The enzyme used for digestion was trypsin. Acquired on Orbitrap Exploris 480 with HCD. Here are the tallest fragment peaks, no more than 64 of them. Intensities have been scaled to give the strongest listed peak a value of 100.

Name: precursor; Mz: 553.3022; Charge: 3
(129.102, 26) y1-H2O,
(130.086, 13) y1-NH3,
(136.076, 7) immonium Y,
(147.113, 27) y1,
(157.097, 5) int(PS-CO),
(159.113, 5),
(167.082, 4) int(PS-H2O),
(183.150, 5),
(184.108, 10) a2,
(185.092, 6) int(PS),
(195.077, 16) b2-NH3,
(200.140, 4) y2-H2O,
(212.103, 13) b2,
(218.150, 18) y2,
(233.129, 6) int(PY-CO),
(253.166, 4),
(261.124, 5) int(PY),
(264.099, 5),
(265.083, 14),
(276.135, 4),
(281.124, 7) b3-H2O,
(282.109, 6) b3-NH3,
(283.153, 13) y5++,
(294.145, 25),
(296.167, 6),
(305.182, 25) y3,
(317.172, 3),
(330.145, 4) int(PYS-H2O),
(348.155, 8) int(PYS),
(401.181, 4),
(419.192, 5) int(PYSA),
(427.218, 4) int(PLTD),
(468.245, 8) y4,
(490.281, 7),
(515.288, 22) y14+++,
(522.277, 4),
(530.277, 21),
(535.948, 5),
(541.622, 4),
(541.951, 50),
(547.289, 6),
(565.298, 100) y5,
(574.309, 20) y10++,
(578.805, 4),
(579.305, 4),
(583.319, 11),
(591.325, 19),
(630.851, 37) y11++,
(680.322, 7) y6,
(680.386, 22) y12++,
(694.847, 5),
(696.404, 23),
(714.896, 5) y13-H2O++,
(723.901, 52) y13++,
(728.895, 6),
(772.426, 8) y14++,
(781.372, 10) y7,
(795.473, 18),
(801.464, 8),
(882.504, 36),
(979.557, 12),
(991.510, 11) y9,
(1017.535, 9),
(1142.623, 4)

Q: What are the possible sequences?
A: NPSVIRPLTDPYSAK
Confidence: almost certain